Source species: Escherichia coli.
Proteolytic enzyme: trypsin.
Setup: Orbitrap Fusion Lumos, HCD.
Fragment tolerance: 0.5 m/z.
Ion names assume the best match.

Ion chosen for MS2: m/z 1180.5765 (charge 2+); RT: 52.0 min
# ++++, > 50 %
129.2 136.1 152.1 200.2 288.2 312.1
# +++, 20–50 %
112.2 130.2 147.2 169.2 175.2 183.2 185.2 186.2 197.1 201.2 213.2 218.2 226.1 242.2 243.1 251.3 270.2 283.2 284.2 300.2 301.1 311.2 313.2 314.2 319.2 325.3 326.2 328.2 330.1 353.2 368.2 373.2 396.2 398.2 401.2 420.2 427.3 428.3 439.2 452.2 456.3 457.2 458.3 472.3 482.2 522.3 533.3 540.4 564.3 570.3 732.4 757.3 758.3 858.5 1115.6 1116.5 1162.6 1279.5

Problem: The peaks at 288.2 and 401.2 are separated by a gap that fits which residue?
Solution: Difference 113.0, in line with leucine or isoleucine (L/I) (residue mass 113.1).

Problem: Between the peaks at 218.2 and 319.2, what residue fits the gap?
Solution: A gap of 101.0 fits threonine (T), residue mass 101.0.

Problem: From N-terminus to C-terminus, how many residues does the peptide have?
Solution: The peptide has 21 residues.

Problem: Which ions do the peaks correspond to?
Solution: 136.1 (immonium Y) | 129.2 (y1-H2O) | 200.2 (y2-H2O) | 288.2 (b3) | 420.2 (y4) | 218.2 (y2) | 147.2 (y1) | 858.5 (y8) | 319.2 (y3) | 1115.6 (y11) | 270.2 (b3-H2O) | 373.2 (a4) | 401.2 (b4) | 564.3 (b5) | 533.3 (y5)

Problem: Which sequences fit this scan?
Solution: TGELYAYM[Oxidation]HYGVTPDLLTTAK 99%

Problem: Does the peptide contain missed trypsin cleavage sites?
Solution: No, none.

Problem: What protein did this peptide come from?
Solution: Succinylornithine transaminase (astC, Q8X598), residues 232 to 252.